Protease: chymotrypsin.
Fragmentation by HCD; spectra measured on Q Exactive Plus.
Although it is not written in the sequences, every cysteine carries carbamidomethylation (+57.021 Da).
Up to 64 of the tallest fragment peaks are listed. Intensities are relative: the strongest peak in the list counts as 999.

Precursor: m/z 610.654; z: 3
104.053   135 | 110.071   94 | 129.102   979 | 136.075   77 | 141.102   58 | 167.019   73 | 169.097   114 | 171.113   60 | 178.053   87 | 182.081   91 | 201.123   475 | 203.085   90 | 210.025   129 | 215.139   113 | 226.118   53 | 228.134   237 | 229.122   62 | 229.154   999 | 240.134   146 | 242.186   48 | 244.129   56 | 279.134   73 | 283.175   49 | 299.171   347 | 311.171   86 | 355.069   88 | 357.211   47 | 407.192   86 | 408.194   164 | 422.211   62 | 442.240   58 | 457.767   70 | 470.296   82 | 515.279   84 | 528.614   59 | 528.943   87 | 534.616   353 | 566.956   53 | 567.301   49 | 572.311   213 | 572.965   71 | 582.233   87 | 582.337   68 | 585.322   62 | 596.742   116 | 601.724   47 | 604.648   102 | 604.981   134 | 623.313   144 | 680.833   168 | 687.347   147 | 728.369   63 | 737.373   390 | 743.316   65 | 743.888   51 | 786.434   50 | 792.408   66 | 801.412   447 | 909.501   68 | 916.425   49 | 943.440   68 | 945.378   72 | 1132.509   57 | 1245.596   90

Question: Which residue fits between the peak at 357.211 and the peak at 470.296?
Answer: The gap equals 113.085 and corresponds to leucine or isoleucine (L/I), which has a residue mass of 113.084.

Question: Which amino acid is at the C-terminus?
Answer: Leucine or isoleucine (L/I)

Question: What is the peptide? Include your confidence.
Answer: DIKLDSEDKDKEGKPL
How sure: secure

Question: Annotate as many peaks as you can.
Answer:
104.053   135 [unassigned] | 110.071   94 [unassigned] | 129.102   979 [unassigned] | 136.075   77 [unassigned] | 141.102   58 [unassigned] | 167.019   73 [unassigned] | 169.097   114 [unassigned] | 171.113   60 [unassigned] | 178.053   87 [unassigned] | 182.081   91 [unassigned] | 201.123   475 [a2] | 203.085   90 [unassigned] | 210.025   129 [unassigned] | 215.139   113 [unassigned] | 226.118   53 [unassigned] | 228.134   237 [unassigned] | 229.122   62 [unassigned] | 229.154   999 [y2] | 240.134   146 [unassigned] | 242.186   48 [unassigned] | 244.129   56 [unassigned] | 279.134   73 [unassigned] | 283.175   49 [int(GKP)] | 299.171   347 [unassigned] | 311.171   86 [unassigned] | 355.069   88 [unassigned] | 357.211   47 [b3] | 407.192   86 [unassigned] | 408.194   164 [unassigned] | 422.211   62 [unassigned] | 442.240   58 [unassigned] | 457.767   70 [y8++] | 470.296   82 [b4] | 515.279   84 [y9++] | 528.614   59 [unassigned] | 528.943   87 [unassigned] | 534.616   353 [y14+++] | 566.956   53 [unassigned] | 567.301   49 [unassigned] | 572.311   213 [y15+++] | 572.965   71 [unassigned] | 582.233   87 [unassigned] | 582.337   68 [unassigned] | 585.322   62 [b5] | 596.742   116 [unassigned] | 601.724   47 [unassigned] | 604.648   102 [parent-H2O+++] | 604.981   134 [parent-NH3+++] | 623.313   144 [y11++] | 680.833   168 [y12++] | 687.347   147 [unassigned] | 728.369   63 [y13-H2O++] | 737.373   390 [y13++] | 743.316   65 [unassigned] | 743.888   51 [unassigned] | 786.434   50 [y7] | 792.408   66 [unassigned] | 801.412   447 [unassigned] | 909.501   68 [unassigned] | 916.425   49 [b8] | 943.440   68 [unassigned] | 945.378   72 [unassigned] | 1132.509   57 [unassigned] | 1245.596   90 [unassigned]